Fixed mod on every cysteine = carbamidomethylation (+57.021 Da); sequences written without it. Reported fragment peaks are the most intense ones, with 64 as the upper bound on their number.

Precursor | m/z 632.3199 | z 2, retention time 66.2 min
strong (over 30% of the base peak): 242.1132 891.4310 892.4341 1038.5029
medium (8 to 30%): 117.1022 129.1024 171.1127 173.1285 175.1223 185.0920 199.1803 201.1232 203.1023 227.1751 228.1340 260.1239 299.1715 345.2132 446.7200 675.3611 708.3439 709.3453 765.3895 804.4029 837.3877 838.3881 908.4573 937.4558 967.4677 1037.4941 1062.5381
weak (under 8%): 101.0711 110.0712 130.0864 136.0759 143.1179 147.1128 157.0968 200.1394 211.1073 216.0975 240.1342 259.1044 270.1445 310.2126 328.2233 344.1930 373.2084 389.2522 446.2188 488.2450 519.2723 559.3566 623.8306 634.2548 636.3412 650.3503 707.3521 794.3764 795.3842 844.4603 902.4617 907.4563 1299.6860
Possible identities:
1) TTGLPSAEFANR	0.99
Modified residues: none; Calculated monoisotopic mass: 1262.6255 Da; Explained intensity: 20%; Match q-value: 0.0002; Residues whose order the peaks leave open: A7-R12
Interpreted peaks: {"707.35": "y6", "794.38": "y7", "891.43": "y8", "446.22": "y8 2+", "203.10": "b2", "260.12": "b3", "373.21": "b4", "185.09": "b2-H2O", "242.11": "b3-H2O", "345.21": "a4"}
Probably mixed in: LITVEGYGNAAR [z=2] - b2 227.18, b3 328.22, y7 708.34, y8 837.39, y10 1037.49

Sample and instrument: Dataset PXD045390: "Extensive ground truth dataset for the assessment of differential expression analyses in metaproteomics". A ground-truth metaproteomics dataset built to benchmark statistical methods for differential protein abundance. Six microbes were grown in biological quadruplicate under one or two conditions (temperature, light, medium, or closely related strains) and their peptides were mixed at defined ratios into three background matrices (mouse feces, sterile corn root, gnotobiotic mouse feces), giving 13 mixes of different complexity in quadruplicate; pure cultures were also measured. The peptides result from digestion with trypsin. Recorded with HCD fragmentation (instrument: Orbitrap Exploris 480).